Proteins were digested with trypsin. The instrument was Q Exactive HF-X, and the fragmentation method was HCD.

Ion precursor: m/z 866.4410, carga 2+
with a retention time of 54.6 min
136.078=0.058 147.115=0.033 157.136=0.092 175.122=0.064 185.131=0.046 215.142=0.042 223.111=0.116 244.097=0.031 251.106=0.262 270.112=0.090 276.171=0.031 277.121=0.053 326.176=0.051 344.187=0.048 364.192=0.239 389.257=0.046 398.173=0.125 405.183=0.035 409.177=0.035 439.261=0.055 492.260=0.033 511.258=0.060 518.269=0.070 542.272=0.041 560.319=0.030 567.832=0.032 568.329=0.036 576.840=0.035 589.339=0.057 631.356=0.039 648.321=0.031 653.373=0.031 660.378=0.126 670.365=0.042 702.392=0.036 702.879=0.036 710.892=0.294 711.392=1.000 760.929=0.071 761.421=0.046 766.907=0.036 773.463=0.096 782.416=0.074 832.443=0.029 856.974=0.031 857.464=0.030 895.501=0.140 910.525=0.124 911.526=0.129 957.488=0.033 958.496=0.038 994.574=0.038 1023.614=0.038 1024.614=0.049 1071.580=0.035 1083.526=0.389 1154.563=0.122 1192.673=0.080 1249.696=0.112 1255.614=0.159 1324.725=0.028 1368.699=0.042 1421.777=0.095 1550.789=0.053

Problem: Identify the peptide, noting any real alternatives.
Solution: SYLLTAPNSDTQFFK (0.90)

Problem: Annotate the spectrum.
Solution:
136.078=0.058[immonium Y] 147.115=0.033[y1] 157.136=0.092[?] 175.122=0.064[?] 185.131=0.046[?] 215.142=0.042[?] 223.111=0.116[a2] 244.097=0.031[?] 251.106=0.262[b2] 270.112=0.090[?] 276.171=0.031[?] 277.121=0.053[?] 326.176=0.051[?] 344.187=0.048[?] 364.192=0.239[b3] 389.257=0.046[?] 398.173=0.125[?] 405.183=0.035[?] 409.177=0.035[?] 439.261=0.055[?] 492.260=0.033[?] 511.258=0.060[?] 518.269=0.070[?] 542.272=0.041[y9++] 560.319=0.030[b5-H2O] 567.832=0.032[?] 568.329=0.036[?] 576.840=0.035[?] 589.339=0.057[?] 631.356=0.039[b6-H2O] 648.321=0.031[?] 653.373=0.031[?] 660.378=0.126[?] 670.365=0.042[y5] 702.392=0.036[?] 702.879=0.036[?] 710.892=0.294[?] 711.392=1.000[?] 760.929=0.071[?] 761.421=0.046[?] 766.907=0.036[?] 773.463=0.096[?] 782.416=0.074[?] 832.443=0.029[?] 856.974=0.031[?] 857.464=0.030[?] 895.501=0.140[?] 910.525=0.124[?] 911.526=0.129[?] 957.488=0.033[?] 958.496=0.038[?] 994.574=0.038[?] 1023.614=0.038[?] 1024.614=0.049[?] 1071.580=0.035[?] 1083.526=0.389[y9] 1154.563=0.122[y10] 1192.673=0.080[?] 1249.696=0.112[?] 1255.614=0.159[y11] 1324.725=0.028[?] 1368.699=0.042[y12] 1421.777=0.095[?] 1550.789=0.053[?]

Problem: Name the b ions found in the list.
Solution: b2 and b3.

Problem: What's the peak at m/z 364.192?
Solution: m/z 364.192: b3, the first 3 residues (SYL), charge 1+.

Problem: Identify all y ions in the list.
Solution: y1, y5, y9, y10, y11 and y12.

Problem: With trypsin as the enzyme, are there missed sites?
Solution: No site was missed.